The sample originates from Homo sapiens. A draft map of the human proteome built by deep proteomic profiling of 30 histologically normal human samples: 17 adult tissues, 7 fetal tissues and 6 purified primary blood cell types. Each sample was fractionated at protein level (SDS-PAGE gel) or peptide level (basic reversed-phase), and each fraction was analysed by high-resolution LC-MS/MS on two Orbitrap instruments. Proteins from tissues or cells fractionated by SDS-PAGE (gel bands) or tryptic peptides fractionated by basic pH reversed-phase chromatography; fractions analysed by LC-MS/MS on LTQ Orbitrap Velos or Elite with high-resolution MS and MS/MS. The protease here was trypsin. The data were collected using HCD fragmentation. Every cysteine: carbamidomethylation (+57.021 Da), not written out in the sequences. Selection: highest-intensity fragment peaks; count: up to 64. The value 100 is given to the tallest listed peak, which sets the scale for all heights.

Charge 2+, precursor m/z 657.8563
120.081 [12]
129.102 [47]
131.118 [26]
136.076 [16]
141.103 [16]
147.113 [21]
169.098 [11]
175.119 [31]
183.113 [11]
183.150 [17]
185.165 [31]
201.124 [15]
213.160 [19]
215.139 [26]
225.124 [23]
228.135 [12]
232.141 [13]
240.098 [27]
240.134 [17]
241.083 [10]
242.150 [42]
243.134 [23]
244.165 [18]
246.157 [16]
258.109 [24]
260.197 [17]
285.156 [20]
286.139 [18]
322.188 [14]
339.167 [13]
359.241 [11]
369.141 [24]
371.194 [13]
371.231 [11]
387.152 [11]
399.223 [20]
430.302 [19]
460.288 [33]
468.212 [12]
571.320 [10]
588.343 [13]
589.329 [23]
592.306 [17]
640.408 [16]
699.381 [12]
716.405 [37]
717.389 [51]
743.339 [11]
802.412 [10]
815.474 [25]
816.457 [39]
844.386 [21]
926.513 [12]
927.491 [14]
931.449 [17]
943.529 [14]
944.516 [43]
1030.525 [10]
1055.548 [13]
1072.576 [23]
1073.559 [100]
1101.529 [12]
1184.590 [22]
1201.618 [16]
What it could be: {"IQEQVQ[+0.9840]QTLAR": 0.55, "IQEQVQQ[+0.9840]TLAR": 0.35, "IQEQ[+0.9840]VQQTLAR": 0.10}
Protein match: Plakophilin-2 (PKP2, Q99959)
Location: 56-66
Organism: Homo sapiens
Neutral mass: 1313.698 Da
Matched peaks, assuming the first:
175.12,y1
225.12,b2-NH3
242.15,b2
246.16,y2
359.24,y3
371.19,b3
460.29,y4
571.32,y5-NH3
588.34,y5
592.31,y10-H2O²⁺
699.38,y6-H2O
717.39,y6
816.46,y7
926.51,y8-H2O
927.49,y8-NH3
944.52,y8
1055.55,y9-H2O
1073.56,y9
1184.59,y10-NH3
1201.62,y10